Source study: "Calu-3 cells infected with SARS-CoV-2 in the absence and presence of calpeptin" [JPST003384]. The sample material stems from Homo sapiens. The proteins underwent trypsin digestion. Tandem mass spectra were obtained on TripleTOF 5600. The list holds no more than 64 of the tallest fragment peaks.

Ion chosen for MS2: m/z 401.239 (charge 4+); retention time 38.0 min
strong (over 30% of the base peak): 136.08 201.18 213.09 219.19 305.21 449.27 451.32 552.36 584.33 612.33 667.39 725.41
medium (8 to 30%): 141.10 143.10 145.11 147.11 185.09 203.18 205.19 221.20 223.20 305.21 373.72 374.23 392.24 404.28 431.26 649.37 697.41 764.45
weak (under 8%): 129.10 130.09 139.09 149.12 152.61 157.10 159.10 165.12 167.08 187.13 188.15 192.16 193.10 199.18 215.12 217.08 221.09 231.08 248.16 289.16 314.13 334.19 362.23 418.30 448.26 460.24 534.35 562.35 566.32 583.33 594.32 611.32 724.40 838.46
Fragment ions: 451.32 -> y1 +K[iTRAQ8plex]; 552.36 -> y2 +T; 667.39 -> y3 +D; 764.45 -> y4 +P; 392.24 -> b1 +[iTRAQ8plex]-S; 449.27 -> b2 +G; 612.33 -> b3 +Y; 725.41 -> b4 +L; 534.35 -> y2-H2O; 649.37 -> y3-H2O; 373.72 -> y4-H2O^2; 431.26 -> b2-H2O; 594.32 -> b3-H2O; 584.33 -> a3; 697.41 -> a4; 185.09 -> internal PD-CO; 213.09 -> internal PD; 217.08 -> internal DT; 314.13 -> internal PDT; 136.08 -> immonium Y; 305.21 -> cleaved tag
Proposed peptides:
- [iTRAQ8plex]-SGYLLPDTK[iTRAQ8plex] (prob. 0.99)
Modifications: an iTRAQ 8-plex tag on the N-terminus and an iTRAQ 8-plex tag on K9
Theoretical neutral mass: 1600.9286 Da
Share of listed intensity explained: 62%
Bonds covered: 8 of 8
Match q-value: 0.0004
Source protein: Endoplasmin (HSP90B1, P14625)
Residues: 725-733
Precursor neutral mass: 1600.927 Da
Residues whose order the peaks leave open: none